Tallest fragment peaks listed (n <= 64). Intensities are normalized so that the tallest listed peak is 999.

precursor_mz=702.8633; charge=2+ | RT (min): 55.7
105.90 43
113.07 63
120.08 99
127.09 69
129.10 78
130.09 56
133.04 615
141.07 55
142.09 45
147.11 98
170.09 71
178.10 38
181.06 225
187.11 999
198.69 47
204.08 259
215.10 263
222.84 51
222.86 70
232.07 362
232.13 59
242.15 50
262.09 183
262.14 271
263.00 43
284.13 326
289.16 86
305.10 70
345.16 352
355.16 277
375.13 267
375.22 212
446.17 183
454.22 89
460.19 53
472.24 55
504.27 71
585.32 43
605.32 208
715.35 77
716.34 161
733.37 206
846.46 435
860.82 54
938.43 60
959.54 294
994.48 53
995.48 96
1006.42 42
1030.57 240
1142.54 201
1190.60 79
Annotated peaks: y1 +K 147.11; y2 +D 262.14; y3 +I 375.22; y4 +E 504.27; y5 +T 605.32; y6 +Q 733.37; y7 +L 846.46; y8 +L 959.54; y9 +A 1030.57; y10 +C(cam) 1190.60; b2 +DV 215.10; b3 +C(cam) 375.13; b4 +A 446.17; y1-18 129.10; y1-17 130.09; y6-18 715.35; y6-17 716.34; a2 187.11; C(cam)A-28 internal 204.08; C(cam)A internal 232.07; LQ internal 242.15; C(cam)AL internal 345.16; LQTE internal 472.24; immonium C(cam) 133.04
Likeliest peptide: DVC(cam)ALLQTEIDK, 0.90
Modifications: carbamidomethylation on C3; Calculated monoisotopic mass: 1403.6966 Da; Precursor mass error: +11.0 ppm; Bond coverage: 10 of 11; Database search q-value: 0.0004; From protein: glucokinase (SMACR_01265, A0A8S8ZXR2); Protein positions: 386-397; Protein's organism: Sordaria macrospora; Neutral mass: 1403.712 Da; Order taken from the database: D1-V2

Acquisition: The sample is from Sordaria macrospora. Experimental condition: genotype: wild type; medium: SWG medium. Protease for the digest: trypsin. The instrument in this experiment was Q Exactive HF; ions were fragmented by HCD.